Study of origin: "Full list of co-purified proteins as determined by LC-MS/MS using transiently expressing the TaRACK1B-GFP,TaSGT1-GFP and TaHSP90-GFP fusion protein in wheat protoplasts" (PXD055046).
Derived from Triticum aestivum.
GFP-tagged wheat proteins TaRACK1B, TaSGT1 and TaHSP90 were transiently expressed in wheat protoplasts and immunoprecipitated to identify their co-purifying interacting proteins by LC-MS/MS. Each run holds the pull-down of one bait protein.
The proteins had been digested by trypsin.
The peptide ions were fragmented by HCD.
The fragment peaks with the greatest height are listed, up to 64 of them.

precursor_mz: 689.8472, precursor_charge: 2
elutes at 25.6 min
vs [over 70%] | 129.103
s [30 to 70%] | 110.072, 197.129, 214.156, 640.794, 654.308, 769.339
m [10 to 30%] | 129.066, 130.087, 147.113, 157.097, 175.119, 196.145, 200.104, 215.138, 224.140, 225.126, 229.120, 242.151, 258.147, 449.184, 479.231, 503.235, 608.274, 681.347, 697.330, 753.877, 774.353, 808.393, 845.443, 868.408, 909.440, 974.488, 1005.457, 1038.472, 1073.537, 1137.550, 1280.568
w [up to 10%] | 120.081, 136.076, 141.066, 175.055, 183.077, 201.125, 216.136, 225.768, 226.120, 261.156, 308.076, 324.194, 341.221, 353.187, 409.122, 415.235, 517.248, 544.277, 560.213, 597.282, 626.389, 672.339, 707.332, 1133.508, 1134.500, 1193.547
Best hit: QLVETTVEM(ox)ANK, 0.99
PTMs: oxidation on M9; Chemical formula: C57H99N15O22S; Calculated mass: 1377.6810 Da; Precursor mass error: -0.8 ppm; Intensity explained: 38%; Measured neutral mass: 1377.680 Da; Order not shown by the fragments: Q1-L2, M9-A10
Peak labels: y1 = 147.113; y2 = 261.156; y4 = 479.231; y5 = 608.274; y6 = 707.332; y7 = 808.393; y8 = 909.440; y9 = 1038.472; y10 = 1137.550; b2 = 242.151; b3 = 341.221; y1-H2O = 129.103; y1-NH3 = 130.087; y4-CH4SO = 415.235; y5-CH4SO = 544.277; y8-CH4SO = 845.443; y9-CH4SO = 974.488; b2-H2O = 224.140; b2-NH3 = 225.126; b3-NH3 = 324.194; a2 = 214.156; prec-NH3++ = 681.347